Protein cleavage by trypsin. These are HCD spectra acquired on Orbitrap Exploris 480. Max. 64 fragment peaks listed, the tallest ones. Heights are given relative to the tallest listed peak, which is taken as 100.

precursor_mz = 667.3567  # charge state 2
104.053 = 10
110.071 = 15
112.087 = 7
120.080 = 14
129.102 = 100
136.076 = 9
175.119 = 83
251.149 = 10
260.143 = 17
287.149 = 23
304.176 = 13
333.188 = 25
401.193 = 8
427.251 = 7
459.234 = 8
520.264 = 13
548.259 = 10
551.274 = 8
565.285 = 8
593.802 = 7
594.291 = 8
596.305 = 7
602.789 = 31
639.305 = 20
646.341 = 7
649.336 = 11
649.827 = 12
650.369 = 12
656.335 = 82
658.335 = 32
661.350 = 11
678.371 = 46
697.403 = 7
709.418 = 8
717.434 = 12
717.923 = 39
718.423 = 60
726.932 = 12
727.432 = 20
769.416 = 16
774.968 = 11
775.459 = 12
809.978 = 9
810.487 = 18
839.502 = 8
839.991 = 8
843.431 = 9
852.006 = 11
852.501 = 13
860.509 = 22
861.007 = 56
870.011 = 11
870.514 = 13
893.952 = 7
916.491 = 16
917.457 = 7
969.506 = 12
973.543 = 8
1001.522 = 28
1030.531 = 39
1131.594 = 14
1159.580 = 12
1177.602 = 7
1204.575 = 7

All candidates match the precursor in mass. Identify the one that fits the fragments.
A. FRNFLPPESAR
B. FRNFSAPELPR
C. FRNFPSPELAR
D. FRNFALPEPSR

FRNFLPPESAR, choice A.

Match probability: 99%
Peaks accounted for: Imm-R-NH3 at 112.087, Imm-F at 120.080, y(1) at 175.119, b(2)-NH3 at 287.149, b(2) at 304.176, y(3) at 333.188, b(3)-NH3 at 401.193, b(4)-NH3 at 548.259, b(4) at 565.285, y(6)-NH3 at 639.305, y(6) at 656.335, b(5)-NH3 at 661.350, b(5) at 678.371, y(7) at 769.416, y(8) at 916.491, b(8) at 1001.522, y(9) at 1030.531, a(10) at 1131.594, b(10) at 1159.580